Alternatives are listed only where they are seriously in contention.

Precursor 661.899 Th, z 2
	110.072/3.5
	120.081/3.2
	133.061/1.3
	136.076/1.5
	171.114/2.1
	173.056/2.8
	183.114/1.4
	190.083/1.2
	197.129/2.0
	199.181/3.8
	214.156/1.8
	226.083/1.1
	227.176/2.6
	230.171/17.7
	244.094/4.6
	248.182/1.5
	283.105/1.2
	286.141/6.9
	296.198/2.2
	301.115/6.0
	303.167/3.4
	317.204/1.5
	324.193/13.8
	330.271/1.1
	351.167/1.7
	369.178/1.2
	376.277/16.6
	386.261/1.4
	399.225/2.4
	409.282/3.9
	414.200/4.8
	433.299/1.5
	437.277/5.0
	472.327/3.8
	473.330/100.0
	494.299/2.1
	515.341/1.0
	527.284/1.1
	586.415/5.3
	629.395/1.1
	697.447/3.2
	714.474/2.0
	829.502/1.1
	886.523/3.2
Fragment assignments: no ion series assigned
Rank 1: not identified
Measured neutral mass: 1321.783 Da

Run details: Sample from Mus musculus. Islet proteins digested, TMT labeled, sequential TiO2 enrichment of phosphopeptides and formerly sialylated N-linked glycopeptides; LC-MS/MS on Orbitrap Fusion Lumos and Q Exactive HF. Recorded for this sample: strain: C57BL/6J; material: pancreatic islets.